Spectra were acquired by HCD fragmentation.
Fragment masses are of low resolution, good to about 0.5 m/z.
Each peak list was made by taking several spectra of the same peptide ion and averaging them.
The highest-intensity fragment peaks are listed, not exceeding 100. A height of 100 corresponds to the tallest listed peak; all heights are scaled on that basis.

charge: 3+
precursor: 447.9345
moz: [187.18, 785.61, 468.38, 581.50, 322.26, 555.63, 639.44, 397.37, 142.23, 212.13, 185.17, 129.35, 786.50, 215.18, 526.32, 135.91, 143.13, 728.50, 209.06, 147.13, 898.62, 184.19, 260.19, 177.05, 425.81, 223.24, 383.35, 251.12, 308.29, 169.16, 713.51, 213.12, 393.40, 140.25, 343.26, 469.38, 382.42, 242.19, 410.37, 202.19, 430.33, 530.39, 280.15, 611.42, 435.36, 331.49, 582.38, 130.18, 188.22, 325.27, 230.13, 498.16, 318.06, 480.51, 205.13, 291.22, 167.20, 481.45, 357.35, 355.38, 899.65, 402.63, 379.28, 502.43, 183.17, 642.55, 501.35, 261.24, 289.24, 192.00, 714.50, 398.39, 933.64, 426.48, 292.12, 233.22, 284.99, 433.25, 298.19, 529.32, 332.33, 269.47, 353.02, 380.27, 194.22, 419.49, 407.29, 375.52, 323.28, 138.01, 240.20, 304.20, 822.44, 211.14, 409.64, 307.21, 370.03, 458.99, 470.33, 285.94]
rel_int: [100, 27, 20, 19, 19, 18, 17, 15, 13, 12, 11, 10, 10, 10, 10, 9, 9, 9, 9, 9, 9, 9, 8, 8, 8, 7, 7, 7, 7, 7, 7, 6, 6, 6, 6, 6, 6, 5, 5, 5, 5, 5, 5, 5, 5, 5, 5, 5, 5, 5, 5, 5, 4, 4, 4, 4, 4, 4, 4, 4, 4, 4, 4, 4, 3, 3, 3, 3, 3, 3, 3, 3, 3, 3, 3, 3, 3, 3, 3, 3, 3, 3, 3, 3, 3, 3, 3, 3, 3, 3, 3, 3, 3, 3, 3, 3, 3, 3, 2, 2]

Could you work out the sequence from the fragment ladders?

Precursor record: m/z 447.9345 | charge 3+ | neutral mass 1340.782 Da.

In the y series, reading runs from the C-terminus and begins at water plus a proton (19.018):
y1 147.13: +128.11 = K/Q
y2 260.19: +113.06 = L/I
y3 397.37: +137.18 = H
y4 468.38: +71.01 = A
y5 581.50: +113.12 = L/I
y6 728.50: +147.00 = F
y7 785.61: +57.11 = G
y8 898.62: +113.01 = L/I
MH+ - last y ion: 443.17 = a stretch of undetermined residues

We read the b series from the N-terminus, starting from a proton (1.007):
b2 215.18: +214.17 = a gap (could be D + V, or L/I + T, in either order)
b3 343.26: +128.08 = K/Q

From b 343.26, y 898.62 and the neutral mass: 100.92 = T

So far the sequence reads [214.17 Da](K/Q)TLGFLAHL(K/Q), with masses in place of the unread parts. I and L are not distinguished.

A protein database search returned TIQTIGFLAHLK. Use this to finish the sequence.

TI accounts for the 214.17 gap (calc. 214.132).
Total: 1340.782 Da calculated, 1340.782 Da from the precursor.

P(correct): 0.99
Peaks accounted for: y1 = 147.13, a2 = 187.18, b2 = 215.18, y2 = 260.19, b3-H2O = 325.27, b3 = 343.26, y3 = 397.37, y3 iso1 = 398.39, y4 = 468.38, y4 iso1 = 469.38, y10-H2O++ = 555.63, y5 = 581.50, y5 iso1 = 582.38, y6 = 728.50, y7 = 785.61, y7 iso1 = 786.50, y8 = 898.62, y8 iso1 = 899.65